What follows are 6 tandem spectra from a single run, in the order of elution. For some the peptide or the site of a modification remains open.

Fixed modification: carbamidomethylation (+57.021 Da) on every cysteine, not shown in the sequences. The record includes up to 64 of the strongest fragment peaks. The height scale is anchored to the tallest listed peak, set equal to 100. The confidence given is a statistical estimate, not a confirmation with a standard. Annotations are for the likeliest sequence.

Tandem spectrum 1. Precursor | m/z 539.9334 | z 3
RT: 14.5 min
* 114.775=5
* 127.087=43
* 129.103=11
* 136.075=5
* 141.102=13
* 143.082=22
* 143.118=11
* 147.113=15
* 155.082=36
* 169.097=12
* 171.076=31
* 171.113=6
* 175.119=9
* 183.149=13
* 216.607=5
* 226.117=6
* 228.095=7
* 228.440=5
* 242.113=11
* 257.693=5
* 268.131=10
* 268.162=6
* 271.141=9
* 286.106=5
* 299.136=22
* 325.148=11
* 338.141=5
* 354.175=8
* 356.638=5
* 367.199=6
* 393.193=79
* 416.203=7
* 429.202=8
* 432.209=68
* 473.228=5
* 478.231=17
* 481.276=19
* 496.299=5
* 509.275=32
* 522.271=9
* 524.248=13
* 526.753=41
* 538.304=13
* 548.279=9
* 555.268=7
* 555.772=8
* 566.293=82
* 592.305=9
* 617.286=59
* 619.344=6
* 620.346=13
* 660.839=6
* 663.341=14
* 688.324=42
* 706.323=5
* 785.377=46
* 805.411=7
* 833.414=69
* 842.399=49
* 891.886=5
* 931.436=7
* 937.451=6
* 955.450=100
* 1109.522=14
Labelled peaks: 127.087 [internal-GP-CO], 129.103 [y1-H2O], 141.102 [internal-PA-CO], 143.082 [a2], 143.118 [internal-IG-CO], 147.113 [y1], 155.082 [internal-GP], 169.097 [internal-PA], 171.076 [b2], 171.113 [internal-IG], 216.607 [y4²⁺], 226.117 [internal-AGP], 242.113 [b3], 268.131 [internal-GPP(ox)], 271.141 [a4], 299.136 [b4], 325.148 [internal-GPP(ox)G], 354.175 [internal-PAGQ], 393.193 [y8²⁺], 432.209 [y4], 478.231 [y10²⁺], 481.276 [a6], 509.275 [b6], 524.248 [internal-P(ox)GPAGQ], 526.753 [y11²⁺], 548.279 [b7-H2O], 555.268 [y12²⁺], 555.772 [y12²⁺ M+1], 566.293 [b7], 617.286 [y6], 663.341 [b8], 688.324 [y7], 785.377 [y8], 833.414 [b10], 842.399 [y9], 955.450 [y10], 1109.522 [y12]
Ranked matches:
- GP(ox)AGPIGPP(ox)GPAGQP(ox)GDK: medium, 70%

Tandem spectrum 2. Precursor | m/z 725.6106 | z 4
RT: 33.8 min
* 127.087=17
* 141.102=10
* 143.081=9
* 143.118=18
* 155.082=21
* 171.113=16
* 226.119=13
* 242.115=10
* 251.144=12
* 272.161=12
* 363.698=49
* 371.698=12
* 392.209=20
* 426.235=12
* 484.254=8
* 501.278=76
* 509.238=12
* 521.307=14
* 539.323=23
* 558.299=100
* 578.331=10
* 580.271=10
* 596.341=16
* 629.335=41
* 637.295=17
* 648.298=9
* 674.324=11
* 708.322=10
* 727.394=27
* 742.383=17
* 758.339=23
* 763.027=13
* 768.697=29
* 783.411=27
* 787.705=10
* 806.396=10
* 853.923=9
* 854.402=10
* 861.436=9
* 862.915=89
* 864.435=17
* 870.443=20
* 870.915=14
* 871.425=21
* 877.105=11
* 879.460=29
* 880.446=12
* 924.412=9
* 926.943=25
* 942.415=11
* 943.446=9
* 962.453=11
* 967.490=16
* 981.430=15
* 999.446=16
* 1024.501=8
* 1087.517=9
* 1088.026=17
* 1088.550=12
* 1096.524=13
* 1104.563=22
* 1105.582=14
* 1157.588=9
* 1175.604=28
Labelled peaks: 127.087 [internal-GP-CO], 143.118 [a2], 155.082 [internal-GP], 171.113 [b2], 226.119 [internal-GPA], 242.115 [internal-GAP(ox)], 251.144 [y5²⁺], 272.161 [b3], 363.698 [y8²⁺], 392.209 [y9²⁺], 426.235 [b5], 484.254 [y11²⁺], 501.278 [y5], 509.238 [internal-P(ox)P(ox)GPAG], 521.307 [b6-H2O], 539.323 [b6], 558.299 [y6], 578.331 [b7-H2O], 596.341 [b7], 629.335 [y7], 674.324 [y23³⁺], 768.697 [y26³⁺], 783.411 [y9], 787.705 [y27³⁺], 806.396 [y18²⁺], 854.402 [y19-NH3²⁺], 861.436 [b10-H2O], 862.915 [y19²⁺], 870.443 [y10], 879.460 [b10], 926.943 [y21²⁺], 962.453 [y22²⁺], 967.490 [y11], 1024.501 [y12], 1087.517 [b25²⁺], 1088.026 [b25²⁺ M+1], 1104.563 [b13], 1157.588 [b14-H2O], 1175.604 [b14]
Ranked matches:
- GLTGPIGP(ox)P(ox)GPAGAP(ox)GDKGETGPSGPAGPTGAR: low, 55%
- GLTGPIGPP(ox)GP(ox)AGAP(ox)GDKGETGPSGPAGPTGAR: very low, 15%

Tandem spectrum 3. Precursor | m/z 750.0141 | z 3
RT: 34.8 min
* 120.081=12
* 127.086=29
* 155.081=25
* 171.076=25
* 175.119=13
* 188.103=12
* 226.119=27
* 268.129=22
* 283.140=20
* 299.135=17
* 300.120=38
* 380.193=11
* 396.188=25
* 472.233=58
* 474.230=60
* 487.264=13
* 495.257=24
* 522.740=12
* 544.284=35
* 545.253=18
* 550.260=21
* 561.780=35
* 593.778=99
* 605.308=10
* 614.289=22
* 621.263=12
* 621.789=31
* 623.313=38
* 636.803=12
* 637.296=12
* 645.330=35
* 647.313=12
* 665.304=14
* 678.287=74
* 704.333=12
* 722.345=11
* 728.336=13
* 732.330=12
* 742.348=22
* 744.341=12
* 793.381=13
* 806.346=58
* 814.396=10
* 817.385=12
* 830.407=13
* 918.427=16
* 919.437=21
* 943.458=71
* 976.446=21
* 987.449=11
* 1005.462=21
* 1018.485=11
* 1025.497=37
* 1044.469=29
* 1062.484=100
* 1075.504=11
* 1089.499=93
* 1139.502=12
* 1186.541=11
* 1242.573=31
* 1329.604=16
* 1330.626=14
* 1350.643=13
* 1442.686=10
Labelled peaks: 127.086 [a2], 155.081 [b2], 171.076 [internal-P(ox)G], 175.119 [y1], 226.119 [b3], 268.129 [internal-GPP(ox)], 283.140 [b4], 300.120 [internal-P(ox)GE], 380.193 [b5], 474.230 [y4], 545.253 [y10²⁺], 550.260 [b7], 561.780 [y11-CH4SO²⁺], 593.778 [y11²⁺], 614.289 [y6-CH4SO], 621.263 [y5], 647.313 [b8], 678.287 [y6], 742.348 [b9-H2O], 744.341 [precursor-NH3³⁺], 806.346 [y7], 817.385 [b10], 918.427 [b11], 919.437 [y8], 976.446 [y9], 987.449 [b12-H2O], 1005.462 [b12], 1025.497 [y10-CH4SO], 1044.469 [b13-H2O], 1062.484 [b13], 1089.499 [y10], 1186.541 [y11], 1329.604 [b16], 1442.686 [b17]
Ranked matches:
- GPAGPP(ox)GPP(ox)GTSGPP(ox)GLQGM(ox)P(ox)GER: medium, 65%

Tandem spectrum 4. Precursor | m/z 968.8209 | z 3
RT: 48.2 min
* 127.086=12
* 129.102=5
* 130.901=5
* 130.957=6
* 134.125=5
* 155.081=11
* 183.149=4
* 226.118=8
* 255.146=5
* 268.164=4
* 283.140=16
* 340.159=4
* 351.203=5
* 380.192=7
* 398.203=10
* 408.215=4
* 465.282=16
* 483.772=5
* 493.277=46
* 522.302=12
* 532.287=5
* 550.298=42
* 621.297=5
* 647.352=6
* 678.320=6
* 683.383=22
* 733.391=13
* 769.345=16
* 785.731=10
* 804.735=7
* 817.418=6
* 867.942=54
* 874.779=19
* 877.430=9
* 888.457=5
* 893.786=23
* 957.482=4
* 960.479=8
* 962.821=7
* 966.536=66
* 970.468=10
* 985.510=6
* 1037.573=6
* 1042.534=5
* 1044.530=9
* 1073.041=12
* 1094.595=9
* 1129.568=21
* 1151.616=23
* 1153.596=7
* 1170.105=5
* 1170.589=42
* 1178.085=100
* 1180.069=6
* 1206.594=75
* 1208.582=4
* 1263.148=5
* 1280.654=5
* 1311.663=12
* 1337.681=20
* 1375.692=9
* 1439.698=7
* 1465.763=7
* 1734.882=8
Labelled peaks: 127.086 [a2], 155.081 [b2], 226.118 [b3], 255.146 [y2-NH3], 268.164 [internal-GPI], 283.140 [b4], 340.159 [internal-GQPG], 380.192 [b5], 398.203 [internal-PGDK], 465.282 [a6], 483.772 [y10²⁺], 493.277 [b6], 522.302 [a7], 532.287 [b7-H2O], 550.298 [b7], 647.352 [b8], 683.383 [y7], 733.391 [y16²⁺], 817.418 [b10], 867.942 [y19²⁺], 877.430 [b20²⁺], 893.786 [y30³⁺], 960.479 [y21²⁺], 962.821 [precursor-H2O³⁺], 966.536 [y10], 985.510 [b12], 1037.573 [y11], 1042.534 [b13], 1044.530 [y23²⁺], 1073.041 [y24²⁺], 1094.595 [y12], 1129.568 [y25²⁺], 1151.616 [y13], 1170.589 [b14], 1178.085 [y26²⁺], 1206.594 [y27²⁺], 1263.148 [y28²⁺], 1280.654 [y14], 1311.663 [y29²⁺], 1337.681 [y15], 1375.692 [y31²⁺], 1439.698 [b17], 1465.763 [y16], 1734.882 [y19]
Ranked matches:
- GPAGPIGPP(ox)GPAGQPGDKGEGGAP(ox)GLP(ox)GIAGPR: low, 55%
- PGAGPIGPP(ox)GPAGQPGDKGEGGAP(ox)GLP(ox)GIAGPR: very low, 15%

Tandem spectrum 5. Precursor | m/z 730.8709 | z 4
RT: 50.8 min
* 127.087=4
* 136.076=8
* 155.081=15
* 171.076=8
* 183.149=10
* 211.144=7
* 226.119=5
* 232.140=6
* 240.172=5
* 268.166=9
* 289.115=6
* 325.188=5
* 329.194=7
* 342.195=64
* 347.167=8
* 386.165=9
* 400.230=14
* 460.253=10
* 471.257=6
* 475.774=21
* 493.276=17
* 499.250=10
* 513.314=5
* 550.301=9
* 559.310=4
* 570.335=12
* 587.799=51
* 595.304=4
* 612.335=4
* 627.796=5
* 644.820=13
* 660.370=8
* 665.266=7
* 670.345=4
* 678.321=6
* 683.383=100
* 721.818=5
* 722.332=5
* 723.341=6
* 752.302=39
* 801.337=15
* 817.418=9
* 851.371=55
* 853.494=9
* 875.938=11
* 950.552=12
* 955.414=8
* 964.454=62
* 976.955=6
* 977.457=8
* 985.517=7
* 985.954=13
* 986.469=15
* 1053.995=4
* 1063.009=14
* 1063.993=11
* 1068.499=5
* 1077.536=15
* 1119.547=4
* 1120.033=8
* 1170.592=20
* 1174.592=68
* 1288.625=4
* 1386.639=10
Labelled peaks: 127.087 [a2], 155.081 [b2], 226.119 [b3], 268.166 [internal-GPI], 325.188 [internal-GPIG], 329.194 [y3], 342.195 [y7²⁺], 400.230 [y4], 493.276 [b6], 513.314 [y5], 550.301 [b7], 570.335 [y6], 683.383 [y7], 817.418 [b10], 853.494 [y9], 875.938 [y19²⁺], 985.517 [b12], 1053.995 [b25-H2O²⁺], 1063.009 [b25²⁺], 1119.547 [b26²⁺], 1170.592 [b14]
Ranked matches:
- GPAGPIGPP(ox)GPAGQP(ox)GDKGEGGAP(ox)GLP(ox)GIAGPR: very low, 30%

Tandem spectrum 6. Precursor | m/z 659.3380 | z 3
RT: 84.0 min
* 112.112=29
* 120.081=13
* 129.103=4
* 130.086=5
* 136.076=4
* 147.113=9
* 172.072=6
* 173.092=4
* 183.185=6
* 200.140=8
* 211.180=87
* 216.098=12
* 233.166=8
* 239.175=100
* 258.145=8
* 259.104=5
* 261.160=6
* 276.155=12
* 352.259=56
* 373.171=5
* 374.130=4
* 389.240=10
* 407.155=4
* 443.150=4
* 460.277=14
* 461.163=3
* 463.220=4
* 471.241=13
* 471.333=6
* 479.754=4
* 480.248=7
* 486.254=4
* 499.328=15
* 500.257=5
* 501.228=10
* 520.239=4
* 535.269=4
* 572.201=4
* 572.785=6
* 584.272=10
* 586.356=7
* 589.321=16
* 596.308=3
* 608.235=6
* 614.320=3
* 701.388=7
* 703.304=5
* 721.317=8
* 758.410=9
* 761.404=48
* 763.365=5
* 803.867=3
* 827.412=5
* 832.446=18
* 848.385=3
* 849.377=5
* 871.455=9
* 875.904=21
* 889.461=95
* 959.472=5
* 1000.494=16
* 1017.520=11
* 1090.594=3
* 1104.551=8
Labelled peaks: 120.081 [F immonium], 129.103 [y1-H2O], 130.086 [y1-NH3], 147.113 [y1], 172.072 [internal-GN], 173.092 [internal-AT], 211.180 [a2], 216.098 [internal-SQ], 233.166 [internal-LF-CO], 239.175 [b2], 258.145 [y2-H2O], 259.104 [internal-GNS], 261.160 [internal-LF], 276.155 [y2], 352.259 [b3], 373.171 [internal-ATAE], 374.130 [internal-SDGN], 389.240 [y3], 407.155 [internal-FSDG], 460.277 [y4], 463.220 [internal-LFSD], 471.333 [a4], 499.328 [b4], 500.257 [y10-H2O²⁺], 586.356 [b5], 589.321 [y5], 701.388 [b6], 758.410 [b7], 761.404 [y7], 803.867 [y16-H2O²⁺], 832.446 [y8], 871.455 [y9-H2O], 889.461 [y9], 959.472 [b9], 1000.494 [y10-NH3], 1017.520 [y10], 1104.551 [y11]
Ranked matches:
- (+26)-VLLFSDGNSQGATAEAIEK: fairly high, 85%
Modified residues: an acetaldehyde adduct on the N-terminus
Calculated monoisotopic mass: 1974.9898 Da
Precursor mass error: +1.2 ppm
Matched intensity: 78%
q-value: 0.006

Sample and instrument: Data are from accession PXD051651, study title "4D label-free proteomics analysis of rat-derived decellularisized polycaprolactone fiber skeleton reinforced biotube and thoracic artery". Source organism: Rattus norvegicus. Decellularized scaffolds trypsin-digested; peptides separated on EASY-nLC 1000 nano-UHPLC, NSI ionization, analysed label-free (4D) on Orbitrap Exploris 480. The sample: material: decellularized polycaprolactone fiber reinforced biotube. enzyme=trypsin. Frag. method: HCD.